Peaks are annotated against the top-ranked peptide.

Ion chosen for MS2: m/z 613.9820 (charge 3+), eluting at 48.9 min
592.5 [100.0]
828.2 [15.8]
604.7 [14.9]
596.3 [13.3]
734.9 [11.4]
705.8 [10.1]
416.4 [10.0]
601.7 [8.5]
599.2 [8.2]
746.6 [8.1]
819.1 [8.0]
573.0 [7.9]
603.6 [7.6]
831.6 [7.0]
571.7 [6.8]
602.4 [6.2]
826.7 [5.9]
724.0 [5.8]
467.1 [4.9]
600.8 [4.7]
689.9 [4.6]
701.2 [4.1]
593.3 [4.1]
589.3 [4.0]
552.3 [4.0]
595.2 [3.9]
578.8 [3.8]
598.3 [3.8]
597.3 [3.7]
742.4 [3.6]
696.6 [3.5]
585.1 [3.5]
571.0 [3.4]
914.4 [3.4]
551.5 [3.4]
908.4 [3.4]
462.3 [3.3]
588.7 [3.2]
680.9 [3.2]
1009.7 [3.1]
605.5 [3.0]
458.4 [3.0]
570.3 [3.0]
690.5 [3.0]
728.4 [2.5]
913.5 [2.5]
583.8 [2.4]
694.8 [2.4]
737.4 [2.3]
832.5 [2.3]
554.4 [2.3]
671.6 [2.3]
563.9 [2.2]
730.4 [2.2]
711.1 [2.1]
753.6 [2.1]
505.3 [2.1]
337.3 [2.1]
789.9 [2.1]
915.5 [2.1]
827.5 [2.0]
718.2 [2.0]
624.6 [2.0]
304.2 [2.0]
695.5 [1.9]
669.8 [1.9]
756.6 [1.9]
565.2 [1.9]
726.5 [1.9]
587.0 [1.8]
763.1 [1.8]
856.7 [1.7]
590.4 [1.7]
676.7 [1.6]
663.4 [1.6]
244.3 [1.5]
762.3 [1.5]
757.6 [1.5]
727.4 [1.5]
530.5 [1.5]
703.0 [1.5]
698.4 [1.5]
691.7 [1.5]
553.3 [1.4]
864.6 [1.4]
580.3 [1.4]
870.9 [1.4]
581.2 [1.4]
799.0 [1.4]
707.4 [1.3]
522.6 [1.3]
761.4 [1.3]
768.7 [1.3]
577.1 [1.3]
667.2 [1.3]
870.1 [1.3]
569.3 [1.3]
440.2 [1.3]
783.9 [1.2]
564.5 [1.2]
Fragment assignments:
* 416.4 = y7++
* 462.3 = b4
* 592.5 = b5-NH3
* 689.9 = y12++
* 746.6 = y13++
* 819.1 = y14-H2O++
* 828.2 = y14++
* 908.4 = b8
Match: GKYIFSPDTPYISHSK
Chance of being right: 0.99
Modifications: none; Formula: C86H126N20O25; Calculated mass: 1838.9203 Da; Protein: Nebulin (Neb, A0A571BF58); Residues: 5157-5172; Residues the ladder does not order: G1-K2, F5-D8, P10-K16

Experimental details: Biological source: Mus musculus. The peptides result from digestion with trypsin. Recorded with CID fragmentation (instrument: LTQ Orbitrap Elite). The fragment scans are low resolution (about ±0.5 m/z).